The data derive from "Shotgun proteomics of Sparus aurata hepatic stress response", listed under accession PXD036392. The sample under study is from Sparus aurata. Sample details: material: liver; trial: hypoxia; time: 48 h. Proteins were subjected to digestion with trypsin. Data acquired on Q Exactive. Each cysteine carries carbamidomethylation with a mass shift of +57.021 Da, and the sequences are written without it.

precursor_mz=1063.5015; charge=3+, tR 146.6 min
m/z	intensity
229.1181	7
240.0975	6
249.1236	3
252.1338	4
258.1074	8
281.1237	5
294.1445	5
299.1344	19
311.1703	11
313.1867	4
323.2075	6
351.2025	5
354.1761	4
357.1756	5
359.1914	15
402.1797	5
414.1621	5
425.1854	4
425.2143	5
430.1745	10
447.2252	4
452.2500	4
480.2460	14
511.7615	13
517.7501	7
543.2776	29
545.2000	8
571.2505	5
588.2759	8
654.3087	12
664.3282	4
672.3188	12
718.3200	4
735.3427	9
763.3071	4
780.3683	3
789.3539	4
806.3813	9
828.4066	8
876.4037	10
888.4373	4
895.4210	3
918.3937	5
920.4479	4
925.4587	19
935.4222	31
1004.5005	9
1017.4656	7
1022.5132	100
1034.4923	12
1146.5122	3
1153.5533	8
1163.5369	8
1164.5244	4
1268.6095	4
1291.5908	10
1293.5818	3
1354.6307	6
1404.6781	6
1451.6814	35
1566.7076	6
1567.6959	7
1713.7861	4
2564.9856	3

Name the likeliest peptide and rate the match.
NPVNYFAEVEQLAFDPSNMPPGVEPSPDK (prob. 99%)

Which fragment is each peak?
- 359.1914: y3
- 543.2776: y5
- 672.3188: y6
- 828.4066: y8
- 925.4587: y9
- 1022.5132: y10
- 511.7615: y10²⁺
- 1153.5533: y11
- 1354.6307: y13
- 1451.6814: y14
- 1566.7076: y15
- 1713.7861: y16
- 311.1703: b3
- 425.2143: b4
- 588.2759: b5
- 735.3427: b6
- 806.3813: b7
- 935.4222: b8
- 1034.4923: b9
- 1163.5369: b10
- 1291.5908: b11
- 1404.6781: b12
- 654.3087: y6-H2O
- 1004.5005: y10-H2O
- 294.1445: b3-NH3
- 571.2505: b5-NH3
- 718.3200: b6-NH3
- 789.3539: b7-NH3
- 918.3937: b8-NH3
- 1017.4656: b9-NH3
- 1146.5122: b10-NH3
- 229.1181: internal EV
- 240.0975: internal EQ-H2O
- 252.1338: internal PPG
- 258.1074: internal EQ
- 281.1237: internal PSN-H2O
- 299.1344: internal PSN
- 313.1867: internal QLA
- 351.2025: internal PPGV
- 357.1756: internal VEQ
- 414.1621: internal DPSN
- 430.1745: internal PSNM
- 447.2252: internal FAEV
- 480.2460: internal PPGVE